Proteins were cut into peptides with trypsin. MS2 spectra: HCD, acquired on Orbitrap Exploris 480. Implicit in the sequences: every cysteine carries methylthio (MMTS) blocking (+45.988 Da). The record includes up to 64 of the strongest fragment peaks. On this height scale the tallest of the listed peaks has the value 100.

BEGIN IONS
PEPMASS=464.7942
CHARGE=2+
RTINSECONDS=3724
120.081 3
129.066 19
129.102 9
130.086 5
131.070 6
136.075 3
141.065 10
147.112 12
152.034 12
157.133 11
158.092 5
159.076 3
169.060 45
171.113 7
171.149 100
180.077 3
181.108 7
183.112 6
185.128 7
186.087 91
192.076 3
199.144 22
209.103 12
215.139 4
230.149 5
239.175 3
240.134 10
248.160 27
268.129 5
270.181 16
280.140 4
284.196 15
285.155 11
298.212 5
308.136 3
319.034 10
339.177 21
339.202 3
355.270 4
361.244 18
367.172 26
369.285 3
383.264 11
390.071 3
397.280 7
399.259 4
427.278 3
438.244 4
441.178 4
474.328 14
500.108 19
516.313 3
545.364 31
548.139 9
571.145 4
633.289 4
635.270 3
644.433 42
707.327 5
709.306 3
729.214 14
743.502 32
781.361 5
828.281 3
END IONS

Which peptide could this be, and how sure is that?
GQVVALLTK (very strong, 99%)

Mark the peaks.
147.112 = y1, 248.160 = y2, 361.244 = y3, 474.328 = y4, 545.364 = y5, 644.433 = y6, 743.502 = y7, 186.087 = b2, 285.155 = b3, 129.102 = y1-H2O, 130.086 = y1-NH3, 230.149 = y2-H2O, 427.278 = y8-H2O++, 169.060 = b2-NH3, 268.129 = b3-NH3, 158.092 = a2, 157.133 = int(AL-CO), 171.113 = int(VA), 171.149 = int(VV-CO), 185.128 = int(AL), 199.144 = int(VV), 215.139 = int(LT), 270.181 = int(VVA), 284.196 = int(VAL), 298.212 = int(ALL), 383.264 = int(VVAL), 397.280 = int(VALL), 399.259 = int(ALLT)

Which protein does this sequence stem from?
Probable alanine--tRNA ligase, chloroplastic (AXG93_1864s1150, A0A176WPA5), residues 562 to 570 (shared; other genes: 1).

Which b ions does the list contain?
b2 and b3.

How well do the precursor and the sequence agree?
The computed m/z is 464.7949; the error is therefore -1.6 ppm.

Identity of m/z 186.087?
m/z 186.087 is assigned as b2, that is, the first 2 residues (GQ), charge 1+.